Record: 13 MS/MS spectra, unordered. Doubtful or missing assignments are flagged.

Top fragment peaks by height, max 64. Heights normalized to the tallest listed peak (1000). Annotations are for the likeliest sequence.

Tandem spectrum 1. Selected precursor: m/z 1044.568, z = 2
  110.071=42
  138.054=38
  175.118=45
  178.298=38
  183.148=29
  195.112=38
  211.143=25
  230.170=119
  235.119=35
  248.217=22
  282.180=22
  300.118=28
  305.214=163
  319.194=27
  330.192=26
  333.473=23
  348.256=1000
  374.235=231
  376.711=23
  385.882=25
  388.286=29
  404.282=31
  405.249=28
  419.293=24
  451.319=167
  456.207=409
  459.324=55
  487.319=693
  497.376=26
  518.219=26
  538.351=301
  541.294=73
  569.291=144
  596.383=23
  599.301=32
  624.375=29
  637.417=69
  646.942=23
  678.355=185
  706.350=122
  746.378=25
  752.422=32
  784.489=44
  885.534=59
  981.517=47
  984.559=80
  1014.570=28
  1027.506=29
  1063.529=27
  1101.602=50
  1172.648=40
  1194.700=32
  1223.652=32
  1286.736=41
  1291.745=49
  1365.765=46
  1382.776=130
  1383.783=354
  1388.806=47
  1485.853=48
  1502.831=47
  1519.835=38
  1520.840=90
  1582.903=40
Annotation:
110.071	immonium H
282.180	int(PLA)
305.214	intact tag
451.319	y1
456.207	b1
538.351	y2
541.294	a2
569.291	b2
599.301	int(PLASET)
637.417	y3
678.355	a3
706.350	b3
784.489	y4
885.534	y5
1014.570	y6
1101.602	y7
1172.648	y8
1365.765	y10-NH3
1382.776	y10
1502.831	y11-NH3
1519.835	y11
First choice: [+304.2071]-C[+47.9847]LHPLASETFVSK[+304.2071]
Match probability: 0.40
Lower-ranked matches: another sequence or form (0.60)

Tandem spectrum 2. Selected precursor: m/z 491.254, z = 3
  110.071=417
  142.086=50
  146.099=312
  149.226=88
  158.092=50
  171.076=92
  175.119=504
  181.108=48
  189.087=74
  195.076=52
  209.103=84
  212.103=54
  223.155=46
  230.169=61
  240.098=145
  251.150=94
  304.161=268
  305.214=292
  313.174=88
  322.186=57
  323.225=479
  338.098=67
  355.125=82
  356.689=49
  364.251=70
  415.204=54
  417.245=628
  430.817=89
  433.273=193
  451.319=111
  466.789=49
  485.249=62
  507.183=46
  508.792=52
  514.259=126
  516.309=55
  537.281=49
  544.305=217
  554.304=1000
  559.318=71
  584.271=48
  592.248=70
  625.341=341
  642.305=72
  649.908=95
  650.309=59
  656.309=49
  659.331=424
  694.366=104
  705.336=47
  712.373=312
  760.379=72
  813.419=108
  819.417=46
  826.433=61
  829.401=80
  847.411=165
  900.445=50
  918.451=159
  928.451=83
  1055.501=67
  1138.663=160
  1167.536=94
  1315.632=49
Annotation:
110.071	immonium H
158.092	y1-NH3
171.076	int(TS-H2O)
175.119	y1
181.108	int(AH-CO)
189.087	int(TS)
209.103	int(AH)
223.155	int(HL-CO)
251.150	int(HL)
304.161	y2
305.214	intact tag
313.174	y5²⁺
322.186	int(AHL)
356.689	y6²⁺
417.245	y3
485.249	precursor-H2O³⁺
516.309	a2
537.281	y4-NH3
544.305	b2
554.304	y4
625.341	y5
642.305	b3-NH3
659.331	b3
694.366	y6-H2O
712.373	y6
760.379	b4
813.419	y7
819.417	a5
829.401	b5-H2O
847.411	b5
900.445	b6-H2O
918.451	b6
928.451	y8
1055.501	b7
First choice: [+304.2071]-E[-18.0106]QDTSAHLER
Match probability: 0.85
Lower-ranked matches: another sequence or form (0.15)
Mods: a TMTpro tag on the N-terminus and dehydration on E1 | Formula: C55[13C]7H99N17[15N]2O22 | Calculated monoisotopic mass: 1470.7388 Da

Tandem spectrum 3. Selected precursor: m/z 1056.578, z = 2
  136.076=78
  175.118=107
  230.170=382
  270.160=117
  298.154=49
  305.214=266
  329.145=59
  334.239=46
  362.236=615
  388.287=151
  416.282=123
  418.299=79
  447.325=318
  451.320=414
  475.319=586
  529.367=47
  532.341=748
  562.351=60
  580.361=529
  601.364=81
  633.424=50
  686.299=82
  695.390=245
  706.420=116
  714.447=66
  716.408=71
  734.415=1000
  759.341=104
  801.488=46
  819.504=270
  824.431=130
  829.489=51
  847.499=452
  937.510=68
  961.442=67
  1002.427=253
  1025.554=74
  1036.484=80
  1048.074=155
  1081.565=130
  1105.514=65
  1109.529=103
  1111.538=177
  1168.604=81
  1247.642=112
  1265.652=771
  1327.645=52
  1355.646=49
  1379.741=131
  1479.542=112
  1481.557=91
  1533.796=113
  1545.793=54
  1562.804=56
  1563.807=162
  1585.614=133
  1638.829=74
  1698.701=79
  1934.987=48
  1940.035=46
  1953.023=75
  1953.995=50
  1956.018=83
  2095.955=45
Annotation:
305.214	intact tag
329.145	int(PSGS)
334.239	a1
362.236	b1
447.325	a2
451.320	y1
475.319	b2
532.341	b3
562.351	y2-H2O
580.361	y2
695.390	y3
706.420	a4
716.408	b4-H2O
734.415	b4
819.504	a5
824.431	y4
829.489	b5-H2O
847.499	b5
937.510	y5
1081.565	y7
1168.604	y8
1247.642	y9-H2O
1265.652	y9
1562.804	y11-H2O
First choice: [+304.2071]-GIGW[+15.9949]IPSGSLEDEK[+304.2071]
Match probability: 0.90
Mods: a TMTpro tag on the N-terminus, oxidation on W4 and a TMTpro tag on K14 | Formula: C82[13C]14H152N18[15N]4O30 | Calculated monoisotopic mass: 2111.1396 Da | From protein: Nebulin (Neb, A0A571BF58) | Residues: 2659-2672

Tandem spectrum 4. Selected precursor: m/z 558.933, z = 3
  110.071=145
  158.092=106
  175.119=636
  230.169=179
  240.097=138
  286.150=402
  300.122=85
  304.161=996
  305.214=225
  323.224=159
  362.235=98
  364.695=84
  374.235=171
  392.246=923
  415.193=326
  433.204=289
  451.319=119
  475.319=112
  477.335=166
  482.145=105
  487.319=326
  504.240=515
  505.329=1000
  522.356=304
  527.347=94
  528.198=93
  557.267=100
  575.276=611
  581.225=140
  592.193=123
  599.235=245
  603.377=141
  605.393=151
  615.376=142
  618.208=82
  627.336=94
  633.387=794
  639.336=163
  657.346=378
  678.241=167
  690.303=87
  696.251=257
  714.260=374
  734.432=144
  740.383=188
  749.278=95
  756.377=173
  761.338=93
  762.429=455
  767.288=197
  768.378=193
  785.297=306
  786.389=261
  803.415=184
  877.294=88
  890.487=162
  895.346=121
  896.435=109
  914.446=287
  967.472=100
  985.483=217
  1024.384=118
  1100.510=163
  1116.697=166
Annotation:
158.092	y1-NH3
175.119	y1
286.150	y2-H2O
304.161	y2
305.214	intact tag
392.246	b1
415.193	y3-H2O
433.204	y3
477.335	a2
487.319	b2-H2O
504.240	y4
505.329	b2
557.267	y5-H2O
575.276	y5
605.393	a3
615.376	b3-H2O
633.387	b3
690.303	y6
761.338	y7
768.378	b4-H2O
786.389	b4
896.435	b5-H2O
914.446	b5
967.472	b6-H2O
985.483	b6
1024.384	y9-H2O
1100.510	b7
First choice: [+304.2071]-SLQEQADAAEER with an aluminium ion in place of three protons (+23.958 Da); the site is not settled
Match probability: 0.90
From protein: Tropomyosin 1, alpha (Tpm1, E9Q455) | Residues: 16-27

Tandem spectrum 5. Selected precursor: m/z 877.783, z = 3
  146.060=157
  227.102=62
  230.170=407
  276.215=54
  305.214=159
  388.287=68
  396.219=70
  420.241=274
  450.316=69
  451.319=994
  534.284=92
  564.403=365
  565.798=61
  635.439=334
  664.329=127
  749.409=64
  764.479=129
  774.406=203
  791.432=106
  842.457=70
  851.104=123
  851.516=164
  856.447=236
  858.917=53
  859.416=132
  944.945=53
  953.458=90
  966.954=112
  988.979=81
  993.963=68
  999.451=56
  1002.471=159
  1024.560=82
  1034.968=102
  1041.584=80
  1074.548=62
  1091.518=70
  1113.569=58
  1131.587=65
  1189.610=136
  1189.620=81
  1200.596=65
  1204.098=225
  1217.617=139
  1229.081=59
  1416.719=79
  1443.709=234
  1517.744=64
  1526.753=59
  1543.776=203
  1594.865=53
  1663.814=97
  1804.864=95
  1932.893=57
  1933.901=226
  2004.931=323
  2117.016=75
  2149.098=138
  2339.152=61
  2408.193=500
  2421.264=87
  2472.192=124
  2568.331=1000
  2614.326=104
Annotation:
305.214	intact tag
396.219	b4²⁺
420.241	b1
451.319	y1
534.284	b2
564.403	y2
565.798	b8²⁺
635.439	y3
764.479	y4
774.406	b4-NH3
791.432	b4
851.516	y5
856.447	precursor-CH4SO³⁺
1024.560	y6-NH3
1041.584	y6
1189.620	a9
1200.596	b9-NH3
1217.617	b9
1443.709	b11
1526.753	b12-CH4SO
1932.893	b15-CH4SO
2117.016	b17-CH4SO
First choice: [+304.2071]-DNTRPGANSPEM[+15.9949]W[+3.9949]SEAIK[+304.2071]
Match probability: 0.85
Lower-ranked matches: another sequence or form (0.15)
Mods: a TMTpro tag on the N-terminus, oxidation on M12, oxidation to kynurenine on W13 and a TMTpro tag on K18 | Formula: C99[13C]14H181N27[15N]4O38S | Calculated monoisotopic mass: 2630.3256 Da | From protein: ATP-dependent RNA helicase DDX1 (Ddx1, Q91VR5) | Residues: 473-490

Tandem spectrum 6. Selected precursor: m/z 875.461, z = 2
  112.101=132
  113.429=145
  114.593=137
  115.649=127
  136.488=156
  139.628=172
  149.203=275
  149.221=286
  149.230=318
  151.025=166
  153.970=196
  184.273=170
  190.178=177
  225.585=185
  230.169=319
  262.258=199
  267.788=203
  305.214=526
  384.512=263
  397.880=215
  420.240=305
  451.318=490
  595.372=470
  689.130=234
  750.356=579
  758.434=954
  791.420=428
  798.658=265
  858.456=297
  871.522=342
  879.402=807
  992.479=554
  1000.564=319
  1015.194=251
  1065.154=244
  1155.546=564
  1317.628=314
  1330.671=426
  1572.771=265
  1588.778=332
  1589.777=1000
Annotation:
305.214	intact tag
420.240	b1
451.318	y1
595.372	y3
750.356	b4
758.434	y4
871.522	y5
879.402	b5
992.479	b6
1000.564	y6
1155.546	b7
1330.671	y9
First choice: [+304.2071]-DNTN[+0.9840]EIYSGK[+304.2071]
Match probability: 0.80
Lower-ranked matches: [+304.2071]-DN[+0.9840]TNEIYSGK[+304.2071] (0.20)
From protein: Integrin beta-1 (Itgb1, P09055) | Residues: 542-551

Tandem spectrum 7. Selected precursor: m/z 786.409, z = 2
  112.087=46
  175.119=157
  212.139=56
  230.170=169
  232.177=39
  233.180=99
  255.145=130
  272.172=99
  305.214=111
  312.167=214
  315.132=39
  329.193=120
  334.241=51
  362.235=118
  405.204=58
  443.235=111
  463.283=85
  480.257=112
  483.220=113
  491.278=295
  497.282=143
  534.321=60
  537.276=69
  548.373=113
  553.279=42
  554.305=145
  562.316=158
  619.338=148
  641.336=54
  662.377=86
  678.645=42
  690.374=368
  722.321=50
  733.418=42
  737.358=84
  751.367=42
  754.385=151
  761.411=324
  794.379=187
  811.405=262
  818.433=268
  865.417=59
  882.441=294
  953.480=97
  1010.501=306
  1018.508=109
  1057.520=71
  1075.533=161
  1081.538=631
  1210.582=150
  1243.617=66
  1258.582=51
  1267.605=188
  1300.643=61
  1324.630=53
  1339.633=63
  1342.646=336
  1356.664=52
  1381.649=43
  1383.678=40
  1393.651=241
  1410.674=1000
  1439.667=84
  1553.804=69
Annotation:
112.087	immonium R-NH3
175.119	y1
255.145	y2-NH3
272.172	y2
305.214	intact tag
312.167	y3-NH3
315.132	int(GP[+15.9949]SG)
329.193	y3
334.241	a1
362.235	b1
463.283	a2
480.257	y5-NH3
483.220	int(P[+15.9949]SGPAG)
491.278	b2
497.282	y5
534.321	a3
537.276	y6-NH3
554.305	y6
562.316	b3
619.338	b4
641.336	y7
662.377	a5
690.374	b5
733.418	a6
737.358	y8-NH3
754.385	y8
761.411	b6
794.379	y9-NH3
811.405	y9
818.433	b7
865.417	y10-NH3
882.441	y10
953.480	y11
1010.501	y12
1018.508	b9
1057.520	b10-H2O
1075.533	b10
1081.538	y13
1210.582	y14
1243.617	b12
1300.643	b13
First choice: [+304.2071]-GEAGAAGP[+15.9949]SGPAGPR
Match probability: 0.90
Mods: a TMTpro tag on the N-terminus and oxidation on P8 | Formula: C59[13C]7H107N19[15N]2O23 | Calculated monoisotopic mass: 1570.8024 Da | From protein: Collagen alpha-2(I) chain (Col1a2, Q01149) | Residues: 700-714

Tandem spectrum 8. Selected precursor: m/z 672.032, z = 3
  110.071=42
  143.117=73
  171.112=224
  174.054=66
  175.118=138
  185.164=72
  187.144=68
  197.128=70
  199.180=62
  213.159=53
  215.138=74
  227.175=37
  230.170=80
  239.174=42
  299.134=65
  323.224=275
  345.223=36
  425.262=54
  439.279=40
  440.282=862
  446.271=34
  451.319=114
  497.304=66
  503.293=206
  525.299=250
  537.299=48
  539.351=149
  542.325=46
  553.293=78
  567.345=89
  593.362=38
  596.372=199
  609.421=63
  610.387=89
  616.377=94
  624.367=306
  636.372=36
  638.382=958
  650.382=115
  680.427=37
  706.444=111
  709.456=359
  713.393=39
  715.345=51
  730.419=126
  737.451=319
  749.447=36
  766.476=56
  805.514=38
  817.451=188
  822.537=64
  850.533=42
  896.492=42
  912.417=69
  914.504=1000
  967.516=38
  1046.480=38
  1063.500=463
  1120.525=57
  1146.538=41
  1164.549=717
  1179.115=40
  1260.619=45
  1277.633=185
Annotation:
143.117	int(LG-CO)
171.112	int(LG)
175.118	y1
185.164	int(VL-CO)
187.144	int(LT-CO)
197.128	int(LT-H2O)
213.159	int(VL)
215.138	int(LT)
299.134	int(PSN)
345.223	y3
446.271	y4
503.293	y5
610.387	a3
616.377	y6
638.382	b3
709.456	a4
713.393	y7-NH3
730.419	y7
737.451	b4
817.451	y8
822.537	a5
850.533	b5
896.492	y9-H2O
914.504	y9
1046.480	y10-NH3
1063.500	y10
1146.538	y11-H2O
1164.549	y11
1277.633	y12
First choice: [+304.2071]-LGYVLTC[+45.9877]PSNLGTGLR
Match probability: 0.90
From protein: Creatine kinase M-type (Ckm, P07310) | Residues: 277-292

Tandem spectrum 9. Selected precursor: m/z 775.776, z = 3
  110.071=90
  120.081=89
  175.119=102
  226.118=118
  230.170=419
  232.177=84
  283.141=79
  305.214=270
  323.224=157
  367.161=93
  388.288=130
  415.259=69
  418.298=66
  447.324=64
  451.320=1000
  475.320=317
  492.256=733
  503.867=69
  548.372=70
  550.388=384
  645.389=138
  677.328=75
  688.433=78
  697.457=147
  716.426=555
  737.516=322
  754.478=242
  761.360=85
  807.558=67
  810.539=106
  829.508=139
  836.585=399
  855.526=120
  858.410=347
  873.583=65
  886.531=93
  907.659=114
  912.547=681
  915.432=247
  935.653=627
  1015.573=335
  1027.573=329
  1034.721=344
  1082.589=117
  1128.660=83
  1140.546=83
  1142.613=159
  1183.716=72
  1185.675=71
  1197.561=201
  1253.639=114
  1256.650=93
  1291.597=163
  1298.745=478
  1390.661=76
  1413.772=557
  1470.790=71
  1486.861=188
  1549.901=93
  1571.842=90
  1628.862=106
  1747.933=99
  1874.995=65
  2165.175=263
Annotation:
120.081	immonium F
305.214	intact tag
451.320	y1
550.388	y2
697.457	y3
737.516	b1
754.478	y4
836.585	b2
855.526	y5
907.659	a3
912.547	y6
935.653	b3
1027.573	y7
1034.721	b4
1183.716	b5
1291.597	y9
1298.745	b6
1390.661	y10
1413.772	b7
1470.790	b8
1571.842	b9
1628.862	b10
1874.995	b12
First choice: [+304.2071]-K[+304.2071]VVVC[+45.9877]DN[+0.9840]GTGFVK[+304.2071]
Match probability: 0.90

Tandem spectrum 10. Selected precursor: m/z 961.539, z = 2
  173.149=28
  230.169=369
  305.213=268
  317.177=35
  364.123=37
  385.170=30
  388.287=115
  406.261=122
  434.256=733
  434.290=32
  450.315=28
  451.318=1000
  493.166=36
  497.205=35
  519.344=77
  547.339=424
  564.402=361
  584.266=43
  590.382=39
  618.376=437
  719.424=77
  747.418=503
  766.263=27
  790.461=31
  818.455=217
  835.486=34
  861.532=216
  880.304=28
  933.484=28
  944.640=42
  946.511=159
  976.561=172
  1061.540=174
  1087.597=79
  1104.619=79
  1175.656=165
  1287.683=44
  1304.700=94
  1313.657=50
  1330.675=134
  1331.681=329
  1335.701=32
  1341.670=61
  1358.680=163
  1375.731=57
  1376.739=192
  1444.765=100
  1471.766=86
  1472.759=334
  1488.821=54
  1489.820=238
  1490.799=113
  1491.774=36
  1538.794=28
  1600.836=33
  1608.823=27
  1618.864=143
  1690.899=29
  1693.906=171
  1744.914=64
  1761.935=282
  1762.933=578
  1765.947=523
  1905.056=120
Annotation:
305.213	intact tag
406.261	a1
434.256	b1
434.290	y1-NH3
451.318	y1
519.344	a2
547.339	b2
564.402	y2
590.382	a3
618.376	b3
719.424	a4
747.418	b4
790.461	a5
818.455	b5
861.532	y5
946.511	b6
976.561	y6
1061.540	b7
1087.597	y7-NH3
1104.619	y7
1175.656	y8
1304.700	y9
1330.675	a10
1358.680	b10
1375.731	y10
1471.766	b11
1488.821	y11
First choice: [+304.2071]-ELAEAQDD[-18.0106]SILK[+304.2071]
Match probability: 0.65
Lower-ranked matches: [+304.2071]-ELAEAQDDS[-18.0106]ILK[+304.2071] (0.25)
From protein: ATP synthase F(0) complex subunit e, mitochondrial (Atp5me, Q06185) | Residues: 60-71

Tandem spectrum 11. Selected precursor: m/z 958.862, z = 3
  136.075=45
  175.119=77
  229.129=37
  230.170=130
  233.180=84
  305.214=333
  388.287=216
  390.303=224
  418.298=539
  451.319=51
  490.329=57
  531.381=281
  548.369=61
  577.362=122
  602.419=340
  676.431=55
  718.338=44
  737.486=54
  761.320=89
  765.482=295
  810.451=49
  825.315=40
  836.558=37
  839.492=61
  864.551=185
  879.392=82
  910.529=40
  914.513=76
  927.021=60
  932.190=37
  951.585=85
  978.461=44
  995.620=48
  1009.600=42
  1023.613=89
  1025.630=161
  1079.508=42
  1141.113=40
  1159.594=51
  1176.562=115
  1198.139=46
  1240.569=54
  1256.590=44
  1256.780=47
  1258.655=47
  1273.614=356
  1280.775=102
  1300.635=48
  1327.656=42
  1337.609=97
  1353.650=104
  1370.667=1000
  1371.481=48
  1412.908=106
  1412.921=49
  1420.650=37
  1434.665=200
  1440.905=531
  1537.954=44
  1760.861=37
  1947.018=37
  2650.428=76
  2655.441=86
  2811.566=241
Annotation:
136.075	immonium Y
175.119	y1
305.214	intact tag
390.303	a1
418.298	b1
531.381	b2
577.362	int(SGK[+304.2071])
602.419	b3
676.431	int(VSGK[+304.2071])
737.486	a4
765.482	b4
825.315	y6-NH3
836.558	a5
864.551	b5
879.392	y7-CH4SO
951.585	b6
978.461	y8-CH4SO
1079.508	y9-CH4SO
1176.562	y10-CH4SO
1240.569	y10
1273.614	y11-CH4SO
1337.609	y11
1370.667	y12-CH4SO
1412.908	a8
1434.665	y12
1440.905	b8
1537.954	b9
1947.018	y15-CH4SO
First choice: [+304.2071]-IIAYVSGK[+304.2071]PPPTVTW[+3.9949]SM[+15.9949]NER
Match probability: 0.80
Lower-ranked matches: another sequence or form (0.20)

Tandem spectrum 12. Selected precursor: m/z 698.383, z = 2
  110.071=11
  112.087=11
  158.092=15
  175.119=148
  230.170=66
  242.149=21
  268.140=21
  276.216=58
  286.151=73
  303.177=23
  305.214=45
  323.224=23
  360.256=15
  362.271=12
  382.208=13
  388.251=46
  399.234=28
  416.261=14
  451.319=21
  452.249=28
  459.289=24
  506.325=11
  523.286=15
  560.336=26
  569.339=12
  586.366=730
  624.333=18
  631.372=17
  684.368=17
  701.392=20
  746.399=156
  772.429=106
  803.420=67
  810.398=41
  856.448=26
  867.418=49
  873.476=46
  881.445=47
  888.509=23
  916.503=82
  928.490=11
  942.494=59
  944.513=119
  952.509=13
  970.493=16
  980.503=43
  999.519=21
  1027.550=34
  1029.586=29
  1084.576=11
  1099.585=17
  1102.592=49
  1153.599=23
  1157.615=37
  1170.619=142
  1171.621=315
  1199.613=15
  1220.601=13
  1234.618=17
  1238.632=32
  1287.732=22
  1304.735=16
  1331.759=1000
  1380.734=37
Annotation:
112.087	immonium R-NH3
158.092	y1-NH3
175.119	y1
286.151	y2-NH3
303.177	y2
305.214	intact tag
399.234	y3-NH3
416.261	y3
452.249	b1
459.289	b2-CH4SO
523.286	b2
560.336	b3-CH4SO
569.339	y5-NH3
586.366	y5
624.333	b3
631.372	b4-CH4SO
684.368	y6-NH3
701.392	y6
746.399	b5-CH4SO
772.429	y7
803.420	b6-CH4SO
810.398	b5
856.448	y8-NH3
867.418	b6
873.476	y8
916.503	b7-CH4SO
944.513	y9
952.509	a7
980.503	b7
1029.586	b8-CH4SO
First choice: [+304.2071]-M[+15.9949]ATADGLIQR
Match probability: 0.99
Mods: a TMTpro tag on the N-terminus and oxidation on M1 | Formula: C52[13C]7H103N15[15N]2O19S | Calculated monoisotopic mass: 1394.7512 Da | From protein: Neutral alpha-glucosidase AB (Ganab, Q8BHN3) | Residues: 581-590

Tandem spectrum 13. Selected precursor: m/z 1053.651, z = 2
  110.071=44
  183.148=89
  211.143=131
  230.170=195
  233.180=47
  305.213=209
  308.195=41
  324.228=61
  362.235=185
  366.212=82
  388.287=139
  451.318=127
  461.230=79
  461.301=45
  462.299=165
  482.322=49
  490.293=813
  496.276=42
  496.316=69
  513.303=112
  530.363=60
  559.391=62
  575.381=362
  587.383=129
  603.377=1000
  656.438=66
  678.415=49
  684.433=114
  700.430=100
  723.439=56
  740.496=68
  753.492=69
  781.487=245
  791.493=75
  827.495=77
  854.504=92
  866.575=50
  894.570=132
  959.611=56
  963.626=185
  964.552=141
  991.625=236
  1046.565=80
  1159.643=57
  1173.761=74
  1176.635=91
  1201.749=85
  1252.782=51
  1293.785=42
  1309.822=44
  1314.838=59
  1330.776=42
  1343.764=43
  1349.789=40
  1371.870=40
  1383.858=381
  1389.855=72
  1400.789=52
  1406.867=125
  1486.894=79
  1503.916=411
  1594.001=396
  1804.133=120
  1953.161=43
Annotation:
183.148	int(LP-CO)
211.143	int(LP)
305.213	intact tag
308.195	int(LPP)
324.228	int(LPI)
362.235	b1
462.299	a2
490.293	b2
496.276	y5-NH3
513.303	y5
530.363	int(PK[+304.2071])
575.381	a3
587.383	int(GPK[+304.2071])
603.377	b3
684.433	int(PGPK[+304.2071])
700.430	b4
723.439	y7
740.496	int(PK[+304.2071]PL)
781.487	int(PPGPK[+304.2071])
854.504	b6
894.570	int(PGPK[+304.2071]PL)
1252.782	y9
1309.822	y10
1383.858	b8
1406.867	y11
1486.894	y12-NH3
1503.916	y12
1594.001	b10
1804.133	b12
First choice: [+304.2071]-GQLPPGPK[+304.2071]PLPILGN
Match probability: 0.99
Mods: a TMTpro tag on the N-terminus and a TMTpro tag on K8 | Formula: C86[13C]14H166N20[15N]4O24 | Calculated monoisotopic mass: 2105.2858 Da | From protein: Cytochrome P450 2F2 (Cyp2f2, P33267) | Residues: 28-42

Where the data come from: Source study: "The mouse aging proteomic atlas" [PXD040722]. This sample is of Mus musculus origin. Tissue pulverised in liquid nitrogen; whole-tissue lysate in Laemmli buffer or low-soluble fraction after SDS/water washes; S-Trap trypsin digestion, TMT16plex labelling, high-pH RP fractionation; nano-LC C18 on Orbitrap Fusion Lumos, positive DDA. The proteins had been digested by trypsin. The mass spectrometer was Orbitrap Fusion Lumos.